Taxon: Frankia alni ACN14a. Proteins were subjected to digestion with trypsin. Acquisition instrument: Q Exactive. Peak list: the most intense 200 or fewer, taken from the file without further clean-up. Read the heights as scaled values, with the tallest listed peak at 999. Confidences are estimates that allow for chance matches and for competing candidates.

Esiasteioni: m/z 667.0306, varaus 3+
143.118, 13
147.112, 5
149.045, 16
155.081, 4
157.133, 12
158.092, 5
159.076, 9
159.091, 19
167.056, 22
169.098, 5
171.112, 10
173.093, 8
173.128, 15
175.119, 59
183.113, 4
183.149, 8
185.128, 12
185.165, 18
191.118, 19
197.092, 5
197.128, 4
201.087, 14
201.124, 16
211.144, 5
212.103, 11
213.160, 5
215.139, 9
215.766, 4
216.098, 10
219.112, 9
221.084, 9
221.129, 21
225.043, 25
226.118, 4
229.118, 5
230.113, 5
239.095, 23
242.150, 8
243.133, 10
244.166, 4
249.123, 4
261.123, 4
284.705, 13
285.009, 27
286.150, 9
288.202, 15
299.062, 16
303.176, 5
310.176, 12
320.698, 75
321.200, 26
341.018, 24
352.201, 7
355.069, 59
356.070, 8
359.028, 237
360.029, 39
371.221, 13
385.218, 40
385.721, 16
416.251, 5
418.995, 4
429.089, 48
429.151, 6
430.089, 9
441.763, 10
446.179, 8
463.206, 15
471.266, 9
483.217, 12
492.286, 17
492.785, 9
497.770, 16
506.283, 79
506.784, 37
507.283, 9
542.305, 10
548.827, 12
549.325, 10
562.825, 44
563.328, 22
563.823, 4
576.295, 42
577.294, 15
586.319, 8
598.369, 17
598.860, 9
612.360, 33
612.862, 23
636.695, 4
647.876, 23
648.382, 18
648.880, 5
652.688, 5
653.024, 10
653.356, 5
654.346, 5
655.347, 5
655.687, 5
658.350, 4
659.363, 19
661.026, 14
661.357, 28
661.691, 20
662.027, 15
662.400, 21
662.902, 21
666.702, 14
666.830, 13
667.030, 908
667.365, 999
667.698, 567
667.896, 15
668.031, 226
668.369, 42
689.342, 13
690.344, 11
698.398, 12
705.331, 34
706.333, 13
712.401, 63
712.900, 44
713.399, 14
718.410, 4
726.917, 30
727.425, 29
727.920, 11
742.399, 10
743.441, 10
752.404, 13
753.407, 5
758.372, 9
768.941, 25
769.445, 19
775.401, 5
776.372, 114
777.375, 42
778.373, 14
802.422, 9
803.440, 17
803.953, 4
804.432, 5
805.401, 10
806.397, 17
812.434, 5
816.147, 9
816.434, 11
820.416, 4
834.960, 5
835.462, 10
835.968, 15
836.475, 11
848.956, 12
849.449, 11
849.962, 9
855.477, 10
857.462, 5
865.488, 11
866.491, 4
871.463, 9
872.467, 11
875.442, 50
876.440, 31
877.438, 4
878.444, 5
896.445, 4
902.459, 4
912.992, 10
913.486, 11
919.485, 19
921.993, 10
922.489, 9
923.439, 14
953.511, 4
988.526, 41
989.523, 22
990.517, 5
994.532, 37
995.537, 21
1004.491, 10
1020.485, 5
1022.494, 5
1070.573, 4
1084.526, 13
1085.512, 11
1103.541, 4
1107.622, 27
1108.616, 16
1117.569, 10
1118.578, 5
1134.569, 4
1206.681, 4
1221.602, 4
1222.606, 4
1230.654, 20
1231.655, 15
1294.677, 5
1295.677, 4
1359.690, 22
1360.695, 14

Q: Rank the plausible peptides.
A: VLRRDELELVAELC[Carbamidomethyl]QR (confident)

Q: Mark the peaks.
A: 143.118 (int. VA-CO) | 158.092 (y1-NH3) | 171.112 (int. VA) | 173.093 (int. AE-CO) | 175.119 (y1) | 185.165 (a2) | 201.087 (int. AE) | 213.160 (b2) | 215.139 (int. EL-CO) | 243.133 (int. EL) | 286.150 (y2-NH3) | 303.176 (y2) | 320.698 (b5++) | 321.200 (b5++ isotope) | 385.218 (b6++) | 385.721 (b6++ isotope) | 441.763 (b7++) | 446.179 (y3-NH3) | 463.206 (y3) | 497.770 (b8-NH3++) | 506.283 (b8++) | 506.784 (b8++ isotope) | 507.283 (b8++ 2nd isotope) | 562.825 (b9++) | 563.328 (b9++ isotope) | 576.295 (y4) | 577.294 (y4 isotope) | 612.360 (b10++) | 612.862 (b10++ isotope) | 647.876 (b11++) | 648.382 (b11++ isotope) | 648.880 (b11++ 2nd isotope) | 661.026 (prec-H2O+++) | 661.357 (prec-NH3+++) | 661.691 (prec-NH3+++ isotope) | 662.027 (prec-NH3+++ 2nd isotope) | 667.030 (prec+++) | 667.365 (prec+++ isotope) | 667.698 (prec+++ 2nd isotope) | 668.031 (prec+++ 3rd isotope) | 705.331 (y5) | 706.333 (y5 isotope) | 712.401 (b12++) | 712.900 (b12++ isotope) | 713.399 (b12++ 2nd isotope) | 752.404 (b6-NH3) | 753.407 (b6-NH3 isotope) | 768.941 (b13++) | 769.445 (b13++ isotope) | 776.372 (y6) | 777.375 (y6 isotope) | 778.373 (y6 2nd isotope) | 848.956 (b14++) | 865.488 (b7-NH3) | 866.491 (b7-NH3 isotope) | 875.442 (y7) | 876.440 (y7 isotope) | 877.438 (y7 2nd isotope) | 912.992 (b15++) | 913.486 (b15++ isotope) | 988.526 (y8) | 989.523 (y8 isotope) | 990.517 (y8 2nd isotope) | 994.532 (b8-NH3) | 995.537 (b8-NH3 isotope) | 1107.622 (b9-NH3) | 1108.616 (b9-NH3 isotope) | 1117.569 (y9) | 1118.578 (y9 isotope) | 1206.681 (b10-NH3) | 1230.654 (y10) | 1231.655 (y10 isotope) | 1359.690 (y11) | 1360.695 (y11 isotope)

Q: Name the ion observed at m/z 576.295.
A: What appears at m/z 576.295 is y4, namely the last 4 residues (LCQR), charge 1+.

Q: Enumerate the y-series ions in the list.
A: y1, y2, y3, y4, y5, y6, y7, y8, y9, y10 and y11.

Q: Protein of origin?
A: Transaminase (FRAAL6066, Q0RCY4), residues 185 to 200.

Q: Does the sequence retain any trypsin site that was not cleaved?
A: The sequence shows 2: after R3 and R4.